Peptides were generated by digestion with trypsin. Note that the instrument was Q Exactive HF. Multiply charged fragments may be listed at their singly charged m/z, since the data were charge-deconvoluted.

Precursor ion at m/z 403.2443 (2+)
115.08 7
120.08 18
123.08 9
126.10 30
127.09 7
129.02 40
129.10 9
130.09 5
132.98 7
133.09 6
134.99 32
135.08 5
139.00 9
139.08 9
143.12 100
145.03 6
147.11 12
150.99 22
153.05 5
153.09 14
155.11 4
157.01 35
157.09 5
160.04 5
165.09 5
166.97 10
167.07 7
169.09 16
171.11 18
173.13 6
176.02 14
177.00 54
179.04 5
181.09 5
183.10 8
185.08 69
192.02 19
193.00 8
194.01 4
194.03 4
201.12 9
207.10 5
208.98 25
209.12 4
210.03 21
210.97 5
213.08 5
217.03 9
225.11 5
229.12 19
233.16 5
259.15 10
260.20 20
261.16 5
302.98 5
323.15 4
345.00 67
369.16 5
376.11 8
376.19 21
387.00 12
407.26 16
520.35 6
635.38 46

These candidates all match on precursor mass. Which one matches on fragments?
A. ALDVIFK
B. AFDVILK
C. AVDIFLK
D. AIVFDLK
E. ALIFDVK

The answer is C, AVDIFLK. Matched b and y ions: 2 for A, 2 for B, 6 for C, 2 for D and 1 for E.

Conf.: fairly confident
Peaks accounted for: [(120.08, "imm(F)"), (129.10, "y1-H2O"), (130.09, "y1-NH3"), (143.12, "a2"), (147.11, "y1"), (171.11, "b2"), (260.20, "y2"), (376.19, "DIF internal"), (407.26, "y3"), (520.35, "y4"), (635.38, "y5")]